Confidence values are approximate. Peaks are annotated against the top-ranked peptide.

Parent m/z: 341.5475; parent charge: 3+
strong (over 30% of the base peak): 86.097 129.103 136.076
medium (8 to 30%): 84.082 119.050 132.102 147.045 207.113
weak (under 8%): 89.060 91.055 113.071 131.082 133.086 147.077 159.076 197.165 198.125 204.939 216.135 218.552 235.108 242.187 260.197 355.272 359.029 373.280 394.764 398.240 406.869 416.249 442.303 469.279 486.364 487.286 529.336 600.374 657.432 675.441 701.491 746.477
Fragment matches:
132.102  y1
260.197  y2
373.280  y3
486.364  y4
701.491  y6
394.764  y7++
235.108  b2
242.187  y2-H2O
355.272  y3-H2O
207.113  a2
131.082  int(AS-CO)
159.076  int(AS)
198.125  int(SK-H2O)
216.135  int(SK)
416.249  int(SSKL)
442.303  int(SKLL)
84.082  immonium K-NH3
86.097  immonium L/I
136.076  immonium Y
Peptide call: YASSKLLKI (98%)
Molecular formula: C48H83N11O13; Error: +3.4 ppm; Taxon: Homo sapiens; Neutral mass: 1021.621 Da; Stretches of unproven order: Y1-A2, S4-K5

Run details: The sample derives from Homo sapiens. Conditions of this sample: extract: MHC class I immunoprecipitated peptides. A protease was not used on the sample before the peptides were measured. The instrument was orbitrap.